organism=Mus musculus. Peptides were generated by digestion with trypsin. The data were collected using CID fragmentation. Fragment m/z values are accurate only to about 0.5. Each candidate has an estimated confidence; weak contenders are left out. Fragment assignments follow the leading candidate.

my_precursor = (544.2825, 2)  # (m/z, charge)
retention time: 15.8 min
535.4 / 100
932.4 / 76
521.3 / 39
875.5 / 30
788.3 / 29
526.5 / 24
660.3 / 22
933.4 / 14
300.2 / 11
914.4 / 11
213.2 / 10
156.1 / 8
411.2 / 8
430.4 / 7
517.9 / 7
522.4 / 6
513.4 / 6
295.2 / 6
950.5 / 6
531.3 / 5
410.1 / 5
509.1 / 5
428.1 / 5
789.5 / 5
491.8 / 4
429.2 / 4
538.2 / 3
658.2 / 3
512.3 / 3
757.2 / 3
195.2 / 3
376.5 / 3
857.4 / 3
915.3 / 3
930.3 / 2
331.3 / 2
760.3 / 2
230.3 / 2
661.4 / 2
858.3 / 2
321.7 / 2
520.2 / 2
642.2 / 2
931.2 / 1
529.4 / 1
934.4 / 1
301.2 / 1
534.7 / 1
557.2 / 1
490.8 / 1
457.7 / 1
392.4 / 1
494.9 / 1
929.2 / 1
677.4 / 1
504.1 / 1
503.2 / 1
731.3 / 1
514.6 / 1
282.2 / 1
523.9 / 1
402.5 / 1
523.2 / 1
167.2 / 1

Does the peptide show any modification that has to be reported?
Yes. On the peptide: a TMT 6/10/11-plex tag on the N-terminus.

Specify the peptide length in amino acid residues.
It contains 8 residues.

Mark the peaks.
y1 = 156.1 | y2-H2O = 195.2 | y2 = 213.2 | y3 = 300.2 | b1 = 331.3 | y4-H2O = 410.1 | y4-NH3 = 411.2 | y4 = 428.1 | b2 = 430.4 | b3-H2O = 513.4 | b3-H2O M+1 = 514.6 | b3 = 531.3 | parent-H2O++ = 535.4 | y6 = 658.2 | b4 = 660.3 | b4 M+1 = 661.4 | b5 = 788.3 | b5 M+1 = 789.5 | b6-H2O = 857.4 | b6 = 875.5 | b7-H2O = 914.4 | b7 = 932.4 | b7 M+1 = 933.4

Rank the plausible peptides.
[+229.1629]-TVTEQSGH [99%]